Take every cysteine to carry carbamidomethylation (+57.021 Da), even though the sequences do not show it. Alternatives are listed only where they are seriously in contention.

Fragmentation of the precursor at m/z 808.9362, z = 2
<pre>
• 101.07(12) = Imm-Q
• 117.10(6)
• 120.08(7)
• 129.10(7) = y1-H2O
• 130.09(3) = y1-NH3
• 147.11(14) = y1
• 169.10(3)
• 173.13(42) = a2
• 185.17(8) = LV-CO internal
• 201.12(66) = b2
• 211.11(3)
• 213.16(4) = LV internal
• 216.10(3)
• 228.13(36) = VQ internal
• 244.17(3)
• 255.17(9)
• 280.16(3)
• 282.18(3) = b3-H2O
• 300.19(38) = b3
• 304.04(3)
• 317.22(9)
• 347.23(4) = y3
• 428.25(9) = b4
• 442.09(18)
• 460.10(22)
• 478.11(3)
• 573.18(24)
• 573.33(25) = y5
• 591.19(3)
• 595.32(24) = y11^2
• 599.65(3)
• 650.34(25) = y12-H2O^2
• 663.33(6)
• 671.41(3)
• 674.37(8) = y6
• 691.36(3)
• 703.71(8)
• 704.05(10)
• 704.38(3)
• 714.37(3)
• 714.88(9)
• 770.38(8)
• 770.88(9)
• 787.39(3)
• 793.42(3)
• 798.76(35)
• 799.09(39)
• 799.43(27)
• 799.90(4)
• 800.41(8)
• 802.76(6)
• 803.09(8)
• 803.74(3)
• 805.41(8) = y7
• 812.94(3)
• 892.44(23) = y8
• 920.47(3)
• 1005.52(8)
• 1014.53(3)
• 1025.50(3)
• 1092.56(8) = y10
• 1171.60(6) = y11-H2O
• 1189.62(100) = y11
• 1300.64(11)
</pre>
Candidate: SLVQPSLSMTPETVK
Certainty: very strong
Mods: none | Calculated monoisotopic mass: 1615.8491 Da | Error: +5.4 ppm | Intensity explained: 57% | Order not shown by the fragments: S1-L2, S6-L7, P11-E12, T13-V14

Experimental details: The sample was prepared from Homo sapiens. Recorded for this sample: material: colorectal tissue, microdissected cells (FFPE); clinical group: cancer. Fragmented by HCD.